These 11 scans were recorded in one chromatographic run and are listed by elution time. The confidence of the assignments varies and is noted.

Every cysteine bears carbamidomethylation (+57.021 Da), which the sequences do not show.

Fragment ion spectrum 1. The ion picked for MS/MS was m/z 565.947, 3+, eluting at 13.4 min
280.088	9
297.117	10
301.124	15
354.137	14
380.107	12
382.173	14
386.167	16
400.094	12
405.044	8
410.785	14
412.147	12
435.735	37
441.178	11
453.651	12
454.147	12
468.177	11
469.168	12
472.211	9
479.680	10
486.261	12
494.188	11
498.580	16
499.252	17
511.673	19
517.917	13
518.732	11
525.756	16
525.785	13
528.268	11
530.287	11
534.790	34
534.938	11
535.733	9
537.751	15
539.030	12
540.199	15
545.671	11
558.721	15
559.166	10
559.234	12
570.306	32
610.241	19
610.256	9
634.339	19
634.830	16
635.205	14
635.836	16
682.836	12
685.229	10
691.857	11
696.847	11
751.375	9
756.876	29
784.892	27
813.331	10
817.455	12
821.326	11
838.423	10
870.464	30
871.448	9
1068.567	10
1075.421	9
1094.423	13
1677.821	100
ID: QGQDGAAPTPDKPASQK (90%)
Formula: C70H114N22O27 | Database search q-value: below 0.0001 | Observed mass: 1694.819 Da
Ions assigned:
280.088	9	?
297.117	10	b(3)-NH3
301.124	15	?
354.137	14	?
380.107	12	?
382.173	14	?
386.167	16	?
400.094	12	?
405.044	8	?
410.785	14	?
412.147	12	b(4)-NH3
435.735	37	y(8)++
441.178	11	?
453.651	12	?
454.147	12	?
468.177	11	b(5)-H2O
469.168	12	b(5)-NH3
472.211	9	?
479.680	10	?
486.261	12	y(9)++
494.188	11	?
498.580	16	?
499.252	17	?
511.673	19	?
517.917	13	?
518.732	11	?
525.756	16	?
525.785	13	y(10)-H2O++
528.268	11	?
530.287	11	y(5)
534.790	34	y(10)++
534.938	11	?
535.733	9	?
537.751	15	?
539.030	12	?
540.199	15	b(6)-NH3
545.671	11	?
558.721	15	?
559.166	10	?
559.234	12	?
570.306	32	y(11)++
610.241	19	?
610.256	9	b(7)-H2O
634.339	19	y(13)++
634.830	16	?
635.205	14	?
635.836	16	?
682.836	12	y(14)-H2O++
685.229	10	?
691.857	11	y(14)++
696.847	11	?
751.375	9	?
756.876	29	?
784.892	27	?
813.331	10	?
817.455	12	?
821.326	11	?
838.423	10	?
870.464	30	y(8)
871.448	9	?
1068.567	10	y(10)
1075.421	9	?
1094.423	13	?
1677.821	100	?

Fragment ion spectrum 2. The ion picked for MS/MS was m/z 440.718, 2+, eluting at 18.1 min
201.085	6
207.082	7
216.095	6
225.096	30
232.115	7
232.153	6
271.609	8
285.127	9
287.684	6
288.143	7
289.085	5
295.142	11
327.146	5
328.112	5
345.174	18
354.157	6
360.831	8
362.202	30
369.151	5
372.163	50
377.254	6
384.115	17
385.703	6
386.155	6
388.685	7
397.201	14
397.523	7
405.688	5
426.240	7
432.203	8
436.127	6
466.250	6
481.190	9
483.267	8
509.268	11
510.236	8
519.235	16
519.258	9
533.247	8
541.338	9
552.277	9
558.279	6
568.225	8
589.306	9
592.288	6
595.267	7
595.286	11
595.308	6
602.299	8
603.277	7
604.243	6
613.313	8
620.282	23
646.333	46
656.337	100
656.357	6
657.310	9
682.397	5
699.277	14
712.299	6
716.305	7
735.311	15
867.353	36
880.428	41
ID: SHFFTNK (98%)
Formula: C41H57N11O11 | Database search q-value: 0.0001 | Observed mass: 879.421 Da
Ions assigned:
201.085	6	?
207.082	7	?
216.095	6	?
225.096	30	b(2)
232.115	7	?
232.153	6	?
271.609	8	?
285.127	9	?
287.684	6	?
288.143	7	?
289.085	5	?
295.142	11	?
327.146	5	?
328.112	5	?
345.174	18	y(3)-NH3
354.157	6	b(3)-H2O
360.831	8	?
362.202	30	y(3)
369.151	5	?
372.163	50	b(3)
377.254	6	?
384.115	17	?
385.703	6	?
386.155	6	?
388.685	7	y(6)-NH3++
397.201	14	y(6)++
397.523	7	?
405.688	5	?
426.240	7	?
432.203	8	p-NH3++
436.127	6	?
466.250	6	?
481.190	9	?
483.267	8	?
509.268	11	y(4)
510.236	8	?
519.235	16	b(4)
519.258	9	?
533.247	8	internal HFFT
541.338	9	?
552.277	9	?
558.279	6	?
568.225	8	?
589.306	9	?
592.288	6	a(5)
595.267	7	?
595.286	11	?
595.308	6	?
602.299	8	?
603.277	7	?
604.243	6	?
613.313	8	?
620.282	23	b(5)
646.333	46	?
656.337	100	y(5)
656.357	6	?
657.310	9	?
682.397	5	?
699.277	14	?
712.299	6	?
716.305	7	b(6)-H2O
735.311	15	?
867.353	36	?
880.428	41	p

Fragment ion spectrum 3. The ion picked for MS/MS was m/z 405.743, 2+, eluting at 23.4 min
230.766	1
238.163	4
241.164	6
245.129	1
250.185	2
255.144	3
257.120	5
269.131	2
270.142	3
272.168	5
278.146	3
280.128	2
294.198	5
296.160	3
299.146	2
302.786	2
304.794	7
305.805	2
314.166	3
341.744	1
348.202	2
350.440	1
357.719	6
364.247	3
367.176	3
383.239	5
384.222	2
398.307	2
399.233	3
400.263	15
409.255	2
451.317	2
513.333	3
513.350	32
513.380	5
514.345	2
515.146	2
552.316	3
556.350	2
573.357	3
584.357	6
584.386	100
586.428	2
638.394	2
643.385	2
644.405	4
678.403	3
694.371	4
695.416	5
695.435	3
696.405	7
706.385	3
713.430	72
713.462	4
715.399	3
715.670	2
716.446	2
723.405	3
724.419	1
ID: PEALKPR (99%)
Formula: C36H63N11O10 | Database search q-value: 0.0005 | Observed mass: 809.471 Da
Ions assigned:
230.766	1	?
238.163	4	?
241.164	6	?
245.129	1	?
250.185	2	?
255.144	3	y(2)-NH3
257.120	5	?
269.131	2	?
270.142	3	a(3)
272.168	5	y(2)
278.146	3	?
280.128	2	b(3)-H2O
294.198	5	?
296.160	3	?
299.146	2	?
302.786	2	?
304.794	7	?
305.805	2	?
314.166	3	?
341.744	1	?
348.202	2	?
350.440	1	?
357.719	6	?
364.247	3	?
367.176	3	?
383.239	5	y(3)-NH3
384.222	2	?
398.307	2	?
399.233	3	?
400.263	15	y(3)
409.255	2	?
451.317	2	?
513.333	3	?
513.350	32	y(4)
513.380	5	?
514.345	2	?
515.146	2	?
552.316	3	?
556.350	2	?
573.357	3	?
584.357	6	?
584.386	100	y(5)
586.428	2	?
638.394	2	?
643.385	2	?
644.405	4	?
678.403	3	?
694.371	4	?
695.416	5	y(6)-H2O
695.435	3	?
696.405	7	y(6)-NH3
706.385	3	?
713.430	72	y(6)
713.462	4	?
715.399	3	?
715.670	2	?
716.446	2	?
723.405	3	?
724.419	1	?

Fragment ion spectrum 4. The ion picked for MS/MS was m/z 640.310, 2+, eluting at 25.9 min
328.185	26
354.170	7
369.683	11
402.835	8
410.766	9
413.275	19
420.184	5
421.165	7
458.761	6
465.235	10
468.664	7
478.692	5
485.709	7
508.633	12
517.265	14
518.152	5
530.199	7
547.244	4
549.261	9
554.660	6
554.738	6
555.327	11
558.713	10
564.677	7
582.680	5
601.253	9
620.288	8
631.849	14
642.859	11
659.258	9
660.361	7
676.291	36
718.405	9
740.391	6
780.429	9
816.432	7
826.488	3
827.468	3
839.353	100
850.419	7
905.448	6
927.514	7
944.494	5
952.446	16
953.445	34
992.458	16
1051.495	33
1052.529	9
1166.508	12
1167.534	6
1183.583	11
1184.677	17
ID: IDVIYQ[+0.9840]QEDR (50%) / IDVIYQQ[+0.9840]EDR (45%)
Observed mass: 1278.605 Da
Ions assigned (first sequence):
328.185	26	b(3)
354.170	7	?
369.683	11	?
402.835	8	?
410.766	9	?
413.275	19	?
420.184	5	y(6)++
421.165	7	?
458.761	6	?
465.235	10	?
468.664	7	?
478.692	5	?
485.709	7	?
508.633	12	?
517.265	14	?
518.152	5	?
530.199	7	?
547.244	4	y(4)
549.261	9	?
554.660	6	?
554.738	6	?
555.327	11	?
558.713	10	?
564.677	7	?
582.680	5	?
601.253	9	?
620.288	8	?
631.849	14	?
642.859	11	?
659.258	9	y(5)-NH3
660.361	7	?
676.291	36	y(5)
718.405	9	?
740.391	6	?
780.429	9	?
816.432	7	?
826.488	3	?
827.468	3	?
839.353	100	y(6)
850.419	7	?
905.448	6	?
927.514	7	?
944.494	5	?
952.446	16	y(7)
953.445	34	?
992.458	16	?
1051.495	33	y(8)
1052.529	9	?
1166.508	12	?
1167.534	6	?
1183.583	11	?
1184.677	17	?

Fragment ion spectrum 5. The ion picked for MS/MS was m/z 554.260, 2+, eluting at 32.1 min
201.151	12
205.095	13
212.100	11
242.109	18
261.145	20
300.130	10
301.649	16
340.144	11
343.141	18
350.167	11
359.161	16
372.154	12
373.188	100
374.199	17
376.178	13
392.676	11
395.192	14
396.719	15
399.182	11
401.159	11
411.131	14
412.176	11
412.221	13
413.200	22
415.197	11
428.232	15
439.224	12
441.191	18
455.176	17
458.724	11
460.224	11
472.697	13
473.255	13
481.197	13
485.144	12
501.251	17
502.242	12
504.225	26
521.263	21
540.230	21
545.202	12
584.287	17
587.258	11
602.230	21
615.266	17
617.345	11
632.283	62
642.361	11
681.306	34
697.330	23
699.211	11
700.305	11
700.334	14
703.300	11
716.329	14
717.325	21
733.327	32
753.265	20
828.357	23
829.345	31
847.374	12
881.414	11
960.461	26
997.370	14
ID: MIQMQTNLE (98%)
Formula: C45H78N12O16S2 | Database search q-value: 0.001 | Observed mass: 1106.505 Da
Ions assigned:
201.151	12	?
205.095	13	?
212.100	11	?
242.109	18	?
261.145	20	y(2)
300.130	10	?
301.649	16	?
340.144	11	?
343.141	18	?
350.167	11	?
359.161	16	?
372.154	12	?
373.188	100	b(3)
374.199	17	?
376.178	13	?
392.676	11	?
395.192	14	?
396.719	15	?
399.182	11	?
401.159	11	?
411.131	14	?
412.176	11	?
412.221	13	?
413.200	22	?
415.197	11	?
428.232	15	?
439.224	12	?
441.191	18	?
455.176	17	?
458.724	11	?
460.224	11	?
472.697	13	?
473.255	13	?
481.197	13	?
485.144	12	?
501.251	17	?
502.242	12	?
504.225	26	b(4)
521.263	21	?
540.230	21	?
545.202	12	?
584.287	17	?
587.258	11	y(5)-NH3
602.230	21	?
615.266	17	b(5)-NH3
617.345	11	?
632.283	62	b(5)
642.361	11	?
681.306	34	?
697.330	23	?
699.211	11	?
700.305	11	?
700.334	14	?
703.300	11	?
716.329	14	?
717.325	21	y(6)-H2O
733.327	32	b(6)
753.265	20	?
828.357	23	?
829.345	31	?
847.374	12	b(7)
881.414	11	?
960.461	26	b(8)
997.370	14	?

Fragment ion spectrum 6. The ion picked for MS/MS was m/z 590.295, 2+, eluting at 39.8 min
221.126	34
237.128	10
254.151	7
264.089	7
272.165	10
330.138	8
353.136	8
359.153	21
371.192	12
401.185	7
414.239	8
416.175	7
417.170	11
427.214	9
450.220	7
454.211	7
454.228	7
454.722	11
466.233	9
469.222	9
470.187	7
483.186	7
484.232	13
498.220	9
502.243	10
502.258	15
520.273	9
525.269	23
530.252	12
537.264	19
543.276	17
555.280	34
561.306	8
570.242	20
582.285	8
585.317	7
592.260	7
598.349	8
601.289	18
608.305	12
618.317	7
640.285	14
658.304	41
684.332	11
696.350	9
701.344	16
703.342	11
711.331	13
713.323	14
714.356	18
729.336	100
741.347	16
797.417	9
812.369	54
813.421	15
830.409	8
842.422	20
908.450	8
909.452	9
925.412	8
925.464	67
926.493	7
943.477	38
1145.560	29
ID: IEQATDALTFA (99%)
Formula: C52H82N12O19 | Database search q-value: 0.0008 | Observed mass: 1178.575 Da
Ions assigned:
221.126	34	?
237.128	10	y(2)
254.151	7	?
264.089	7	?
272.165	10	?
330.138	8	?
353.136	8	?
359.153	21	internal ATDA
371.192	12	b(3)
401.185	7	?
414.239	8	?
416.175	7	internal QATD
417.170	11	?
427.214	9	?
450.220	7	?
454.211	7	?
454.228	7	?
454.722	11	?
466.233	9	?
469.222	9	?
470.187	7	?
483.186	7	?
484.232	13	?
498.220	9	?
502.243	10	?
502.258	15	?
520.273	9	?
525.269	23	b(5)-H2O
530.252	12	?
537.264	19	?
543.276	17	b(5)
555.280	34	?
561.306	8	?
570.242	20	?
582.285	8	?
585.317	7	?
592.260	7	?
598.349	8	?
601.289	18	?
608.305	12	?
618.317	7	?
640.285	14	b(6)-H2O
658.304	41	b(6)
684.332	11	?
696.350	9	?
701.344	16	a(7)
703.342	11	?
711.331	13	b(7)-H2O
713.323	14	?
714.356	18	?
729.336	100	b(7)
741.347	16	?
797.417	9	?
812.369	54	?
813.421	15	?
830.409	8	?
842.422	20	b(8)
908.450	8	?
909.452	9	?
925.412	8	?
925.464	67	b(9)-H2O
926.493	7	?
943.477	38	b(9)
1145.560	29	?

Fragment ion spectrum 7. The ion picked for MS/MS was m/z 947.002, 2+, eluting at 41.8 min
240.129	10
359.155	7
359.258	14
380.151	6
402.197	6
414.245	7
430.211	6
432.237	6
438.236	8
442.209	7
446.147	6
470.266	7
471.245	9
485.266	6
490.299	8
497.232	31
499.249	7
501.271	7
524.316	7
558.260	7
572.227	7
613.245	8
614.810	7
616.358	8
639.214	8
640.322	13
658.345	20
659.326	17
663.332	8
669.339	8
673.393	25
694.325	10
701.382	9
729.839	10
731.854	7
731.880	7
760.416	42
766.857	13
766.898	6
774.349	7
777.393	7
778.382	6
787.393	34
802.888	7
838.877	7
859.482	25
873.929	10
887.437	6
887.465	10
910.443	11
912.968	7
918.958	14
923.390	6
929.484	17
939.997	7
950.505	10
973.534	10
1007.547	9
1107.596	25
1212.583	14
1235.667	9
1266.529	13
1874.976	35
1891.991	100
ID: VVVDSSAGATFVSGADAVIK (90%)
Formula: C83H137N21O29 | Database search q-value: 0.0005 | Observed mass: 1891.989 Da
Ions assigned:
240.129	10	?
359.155	7	?
359.258	14	y(3)
380.151	6	?
402.197	6	?
414.245	7	?
430.211	6	?
432.237	6	?
438.236	8	?
442.209	7	?
446.147	6	?
470.266	7	?
471.245	9	?
485.266	6	?
490.299	8	?
497.232	31	?
499.249	7	?
501.271	7	?
524.316	7	?
558.260	7	?
572.227	7	?
613.245	8	?
614.810	7	?
616.358	8	y(6)
639.214	8	?
640.322	13	b(7)-H2O
658.345	20	b(7)
659.326	17	?
663.332	8	?
669.339	8	?
673.393	25	y(7)
694.325	10	?
701.382	9	?
729.839	10	?
731.854	7	?
731.880	7	y(16)-H2O++
760.416	42	y(8)
766.857	13	?
766.898	6	?
774.349	7	?
777.393	7	?
778.382	6	?
787.393	34	?
802.888	7	?
838.877	7	?
859.482	25	y(9)
873.929	10	?
887.437	6	b(10)
887.465	10	?
910.443	11	?
912.968	7	?
918.958	14	?
923.390	6	?
929.484	17	?
939.997	7	?
950.505	10	?
973.534	10	?
1007.547	9	?
1107.596	25	y(11)
1212.583	14	?
1235.667	9	y(13)
1266.529	13	?
1874.976	35	?
1891.991	100	?

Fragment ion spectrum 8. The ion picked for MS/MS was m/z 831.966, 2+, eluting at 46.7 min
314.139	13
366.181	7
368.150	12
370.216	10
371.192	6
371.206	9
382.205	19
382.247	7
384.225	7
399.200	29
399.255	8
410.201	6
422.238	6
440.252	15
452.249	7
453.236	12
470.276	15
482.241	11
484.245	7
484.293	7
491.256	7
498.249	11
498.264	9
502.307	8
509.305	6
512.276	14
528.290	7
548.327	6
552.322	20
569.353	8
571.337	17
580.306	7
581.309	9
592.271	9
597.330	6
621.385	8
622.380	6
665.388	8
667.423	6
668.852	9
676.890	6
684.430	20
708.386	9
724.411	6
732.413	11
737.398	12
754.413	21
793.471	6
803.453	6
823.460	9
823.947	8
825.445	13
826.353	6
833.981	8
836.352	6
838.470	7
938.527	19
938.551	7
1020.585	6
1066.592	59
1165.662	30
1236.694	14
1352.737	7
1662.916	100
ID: GAALNAVQIAQ[+0.9840]LLHDK (95%)
Formula: C73H123N21O23 | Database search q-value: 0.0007 | Observed mass: 1661.917 Da
Ions assigned:
314.139	13	?
366.181	7	?
368.150	12	?
370.216	10	?
371.192	6	?
371.206	9	?
382.205	19	?
382.247	7	?
384.225	7	?
399.200	29	y(3)
399.255	8	?
410.201	6	b(5)-NH3
422.238	6	?
440.252	15	?
452.249	7	?
453.236	12	?
470.276	15	?
482.241	11	?
484.245	7	?
484.293	7	?
491.256	7	?
498.249	11	?
498.264	9	b(6)
502.307	8	?
509.305	6	?
512.276	14	y(4)
528.290	7	?
548.327	6	?
552.322	20	?
569.353	8	?
571.337	17	?
580.306	7	b(7)-NH3
581.309	9	?
592.271	9	?
597.330	6	b(7)
621.385	8	?
622.380	6	?
665.388	8	?
667.423	6	?
668.852	9	?
676.890	6	?
684.430	20	?
708.386	9	?
724.411	6	?
732.413	11	y(13)++
737.398	12	?
754.413	21	y(6)
793.471	6	?
803.453	6	y(15)++
823.460	9	p-NH3++
823.947	8	?
825.445	13	y(7)
826.353	6	?
833.981	8	?
836.352	6	?
838.470	7	b(9)
938.527	19	y(8)
938.551	7	?
1020.585	6	?
1066.592	59	y(9)
1165.662	30	y(10)
1236.694	14	y(11)
1352.737	7	?
1662.916	100	p

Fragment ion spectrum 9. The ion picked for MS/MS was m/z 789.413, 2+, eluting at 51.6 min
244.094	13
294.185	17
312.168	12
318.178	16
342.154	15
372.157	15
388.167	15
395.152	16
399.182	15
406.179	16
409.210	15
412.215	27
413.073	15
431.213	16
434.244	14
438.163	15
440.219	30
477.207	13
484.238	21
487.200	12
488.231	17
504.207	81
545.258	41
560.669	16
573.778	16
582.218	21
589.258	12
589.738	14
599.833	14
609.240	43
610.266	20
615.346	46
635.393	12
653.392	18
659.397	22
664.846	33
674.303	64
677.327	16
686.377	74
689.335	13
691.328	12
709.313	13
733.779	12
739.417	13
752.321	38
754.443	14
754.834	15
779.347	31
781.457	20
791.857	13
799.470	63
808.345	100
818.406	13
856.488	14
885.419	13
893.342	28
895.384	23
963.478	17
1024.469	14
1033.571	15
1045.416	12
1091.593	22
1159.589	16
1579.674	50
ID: LFTGPVAIAYGPDAVS (90%)
Formula: C74H112N16O22 | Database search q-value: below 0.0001 | Observed mass: 1576.811 Da
Ions assigned:
244.094	13	?
294.185	17	?
312.168	12	?
318.178	16	?
342.154	15	?
372.157	15	?
388.167	15	?
395.152	16	?
399.182	15	?
406.179	16	?
409.210	15	?
412.215	27	?
413.073	15	?
431.213	16	?
434.244	14	?
438.163	15	?
440.219	30	?
477.207	13	?
484.238	21	?
487.200	12	?
488.231	17	y(5)
504.207	81	?
545.258	41	y(6)
560.669	16	?
573.778	16	?
582.218	21	?
589.258	12	?
589.738	14	?
599.833	14	?
609.240	43	?
610.266	20	?
615.346	46	b(6)
635.393	12	?
653.392	18	?
659.397	22	?
664.846	33	?
674.303	64	?
677.327	16	?
686.377	74	b(7)
689.335	13	?
691.328	12	?
709.313	13	?
733.779	12	?
739.417	13	?
752.321	38	?
754.443	14	?
754.834	15	?
779.347	31	y(8)
781.457	20	b(8)-H2O
791.857	13	?
799.470	63	b(8)
808.345	100	?
818.406	13	?
856.488	14	?
885.419	13	?
893.342	28	?
895.384	23	?
963.478	17	y(10)
1024.469	14	?
1033.571	15	b(10)
1045.416	12	?
1091.593	22	?
1159.589	16	y(12)
1579.674	50	?

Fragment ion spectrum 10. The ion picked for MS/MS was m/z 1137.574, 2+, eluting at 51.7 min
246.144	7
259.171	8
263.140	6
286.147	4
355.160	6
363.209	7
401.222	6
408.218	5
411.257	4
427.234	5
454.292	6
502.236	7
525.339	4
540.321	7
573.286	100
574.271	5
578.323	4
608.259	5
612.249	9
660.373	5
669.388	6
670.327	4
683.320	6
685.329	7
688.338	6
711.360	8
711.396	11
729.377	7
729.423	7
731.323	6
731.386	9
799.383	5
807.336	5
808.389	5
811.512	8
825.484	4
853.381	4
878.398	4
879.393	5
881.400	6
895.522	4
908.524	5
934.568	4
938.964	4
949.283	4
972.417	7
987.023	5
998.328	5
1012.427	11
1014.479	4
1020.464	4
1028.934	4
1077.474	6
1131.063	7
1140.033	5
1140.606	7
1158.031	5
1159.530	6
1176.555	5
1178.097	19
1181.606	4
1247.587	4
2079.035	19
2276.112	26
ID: LVDGVVAGIAGYGNCVGVPTVAGE (60%)
Observed mass: 2273.133 Da
Ions assigned:
246.144	7	?
259.171	8	?
263.140	6	?
286.147	4	?
355.160	6	?
363.209	7	?
401.222	6	?
408.218	5	?
411.257	4	?
427.234	5	?
454.292	6	?
502.236	7	?
525.339	4	?
540.321	7	?
573.286	100	y(6)
574.271	5	?
578.323	4	?
608.259	5	?
612.249	9	?
660.373	5	?
669.388	6	?
670.327	4	?
683.320	6	?
685.329	7	?
688.338	6	?
711.360	8	y(8)-H2O
711.396	11	b(8)
729.377	7	y(8)
729.423	7	?
731.323	6	?
731.386	9	?
799.383	5	?
807.336	5	?
808.389	5	?
811.512	8	?
825.484	4	?
853.381	4	?
878.398	4	?
879.393	5	?
881.400	6	?
895.522	4	b(10)
908.524	5	?
934.568	4	?
938.964	4	?
949.283	4	?
972.417	7	?
987.023	5	?
998.328	5	?
1012.427	11	?
1014.479	4	?
1020.464	4	?
1028.934	4	?
1077.474	6	?
1131.063	7	?
1140.033	5	?
1140.606	7	?
1158.031	5	?
1159.530	6	y(12)
1176.555	5	?
1178.097	19	?
1181.606	4	?
1247.587	4	?
2079.035	19	?
2276.112	26	?

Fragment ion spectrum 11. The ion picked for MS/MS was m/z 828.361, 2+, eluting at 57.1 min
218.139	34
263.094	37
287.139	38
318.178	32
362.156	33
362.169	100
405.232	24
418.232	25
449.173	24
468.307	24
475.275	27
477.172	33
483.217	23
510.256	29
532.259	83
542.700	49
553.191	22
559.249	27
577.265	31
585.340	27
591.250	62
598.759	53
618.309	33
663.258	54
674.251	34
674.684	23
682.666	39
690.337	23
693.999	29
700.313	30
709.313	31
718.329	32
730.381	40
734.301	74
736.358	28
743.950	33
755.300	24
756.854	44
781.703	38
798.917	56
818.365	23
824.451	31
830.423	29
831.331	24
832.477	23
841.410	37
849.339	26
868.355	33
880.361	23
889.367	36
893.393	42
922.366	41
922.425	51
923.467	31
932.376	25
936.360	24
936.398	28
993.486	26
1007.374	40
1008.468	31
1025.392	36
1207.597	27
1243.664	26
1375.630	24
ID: VFDADDAWGFGLVDE (80%)
Observed mass: 1654.707 Da
Ions assigned:
218.139	34	?
263.094	37	?
287.139	38	?
318.178	32	internal FGL
362.156	33	y(3)
362.169	100	b(3)
405.232	24	?
418.232	25	?
449.173	24	?
468.307	24	?
475.275	27	?
477.172	33	?
483.217	23	?
510.256	29	?
532.259	83	y(5)
542.700	49	?
553.191	22	?
559.249	27	?
577.265	31	?
585.340	27	?
591.250	62	?
598.759	53	?
618.309	33	?
663.258	54	b(6)
674.251	34	?
674.684	23	?
682.666	39	?
690.337	23	?
693.999	29	?
700.313	30	?
709.313	31	?
718.329	32	y(7)-H2O
730.381	40	?
734.301	74	b(7)
736.358	28	y(7)
743.950	33	?
755.300	24	?
756.854	44	?
781.703	38	?
798.917	56	?
818.365	23	?
824.451	31	?
830.423	29	?
831.331	24	?
832.477	23	?
841.410	37	?
849.339	26	?
868.355	33	?
880.361	23	?
889.367	36	?
893.393	42	?
922.366	41	?
922.425	51	y(8)
923.467	31	?
932.376	25	?
936.360	24	?
936.398	28	?
993.486	26	y(9)
1007.374	40	?
1008.468	31	?
1025.392	36	?
1207.597	27	?
1243.664	26	?
1375.630	24	b(13)-H2O

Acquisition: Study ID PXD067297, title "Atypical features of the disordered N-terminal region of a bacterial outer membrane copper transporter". Derived from Caulobacter vibrioides NA1000. Sample conditions: strain: NA1000; medium: PYE. The protease here was trypsin. Instrument | timsTOF Pro.